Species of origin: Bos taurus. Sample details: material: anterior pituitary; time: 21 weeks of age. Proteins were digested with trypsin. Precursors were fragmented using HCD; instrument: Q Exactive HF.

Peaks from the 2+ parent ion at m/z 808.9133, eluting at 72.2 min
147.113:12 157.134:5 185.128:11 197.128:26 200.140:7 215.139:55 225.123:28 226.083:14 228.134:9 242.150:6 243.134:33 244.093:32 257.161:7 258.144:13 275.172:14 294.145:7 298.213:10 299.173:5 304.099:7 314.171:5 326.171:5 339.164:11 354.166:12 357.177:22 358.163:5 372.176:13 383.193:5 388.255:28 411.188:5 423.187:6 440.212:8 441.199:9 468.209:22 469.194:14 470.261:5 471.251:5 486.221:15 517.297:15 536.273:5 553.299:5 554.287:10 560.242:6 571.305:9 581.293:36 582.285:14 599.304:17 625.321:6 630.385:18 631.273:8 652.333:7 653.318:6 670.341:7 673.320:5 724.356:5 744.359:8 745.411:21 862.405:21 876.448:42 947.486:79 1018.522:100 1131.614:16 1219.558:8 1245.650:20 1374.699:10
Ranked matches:
#1 ELENLAAMDLELQK, probability 99%
PTMs: none
Formula: C69H117N17O25S
Monoisotopic mass: 1615.8127 Da
Error: -0.4 ppm
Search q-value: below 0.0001
Source protein: Secretogranin-1 (CHGB, P23389)
Residues: 622-635
Organism: Bos taurus
Precursor neutral mass: 1615.812 Da
Order not shown by the fragments: E1-L2
Interpreted peaks: y_1 at 147.113 | int. LA-CO at 157.134 | int. LA at 185.128 | int. NL-CO at 200.140 | a_2 at 215.139 | b_2-H2O at 225.123 | int. EN-H2O at 226.083 | int. NL at 228.134 | int. LQ at 242.150 | b_2 at 243.134 | int. EN at 244.093 | y_2-H2O at 257.161 | y_2-NH3 at 258.144 | y_2 at 275.172 | int. NLA at 299.173 | int. LEN-H2O at 339.164 | b_3-H2O at 354.166 | int. LEN at 357.177 | int. DLE at 358.163 | b_3 at 372.176 | y_3 at 388.255 | b_4-H2O at 468.209 | b_4-NH3 at 469.194 | int. LENL at 470.261 | b_4 at 486.221 | y_4 at 517.297 | a_5 at 571.305 | b_5-H2O at 581.293 | b_5 at 599.304 | y_5 at 630.385 | b_6-H2O at 652.333 | b_6-NH3 at 653.318 | b_6 at 670.341 | b_7-NH3 at 724.356 | y_6 at 745.411 | y_7 at 876.448 | y_8 at 947.486 | y_9 at 1018.522 | y_10 at 1131.614 | y_11 at 1245.650 | y_12 at 1374.699